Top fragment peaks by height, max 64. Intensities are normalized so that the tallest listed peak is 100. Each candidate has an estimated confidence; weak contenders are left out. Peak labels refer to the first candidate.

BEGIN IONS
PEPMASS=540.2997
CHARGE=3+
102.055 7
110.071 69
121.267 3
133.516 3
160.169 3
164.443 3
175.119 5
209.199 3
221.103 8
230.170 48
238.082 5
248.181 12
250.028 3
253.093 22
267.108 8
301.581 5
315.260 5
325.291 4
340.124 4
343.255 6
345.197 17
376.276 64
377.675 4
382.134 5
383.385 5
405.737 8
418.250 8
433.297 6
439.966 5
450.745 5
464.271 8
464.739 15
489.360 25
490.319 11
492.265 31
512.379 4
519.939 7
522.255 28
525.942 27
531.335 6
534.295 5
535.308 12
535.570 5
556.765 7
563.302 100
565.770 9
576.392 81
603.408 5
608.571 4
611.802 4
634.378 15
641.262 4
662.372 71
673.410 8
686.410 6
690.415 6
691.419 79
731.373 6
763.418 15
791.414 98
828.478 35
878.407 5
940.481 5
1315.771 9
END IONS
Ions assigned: 376.28: y1, 489.36: y2, 576.39: y3, 691.42: y4, 828.48: y5, 345.20: b1, 492.27: b2, 563.30: b3, 662.37: b4, 791.41: b5, 464.74: b6++, 522.26: b7++, 565.77: b8++, 673.41: y4-H2O, 405.74: y5-H2O++, 556.77: b8-H2O++, 464.27: a2, 535.31: a3, 634.38: a4, 763.42: a5, 534.30: p-H2O+++, 253.09: internal HD, 267.11: internal EH, 340.12: internal HDS, 382.13: internal EHD, 102.06: E immonium, 110.07: H immonium, 230.17: tag ion
Proposed peptide: [TMT6plex]-DFAVEHDSLK[TMT6plex]
How sure: 99%
Modifications: a TMT 6/10/11-plex tag on the N-terminus and a TMT 6/10/11-plex tag on K10
Precursor mass error: +0.3 ppm
Matched intensity: 80%
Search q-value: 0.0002
Neutral mass: 1617.877 Da
Order not shown by the fragments: none

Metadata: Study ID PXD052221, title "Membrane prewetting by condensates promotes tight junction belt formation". Sample species: Canis lupus familiaris. Time-resolved APEX2 proximity proteomics of ZO-1 in MDCK-II cells after a calcium switch, to follow how tight junction composition changes during belt assembly. Samples are compared with the calcium-depleted state (time zero) using TMT10plex labelling. Sample conditions: strain: MDCK-II. Enzyme: trypsin. MS instrument: Orbitrap Fusion Lumos.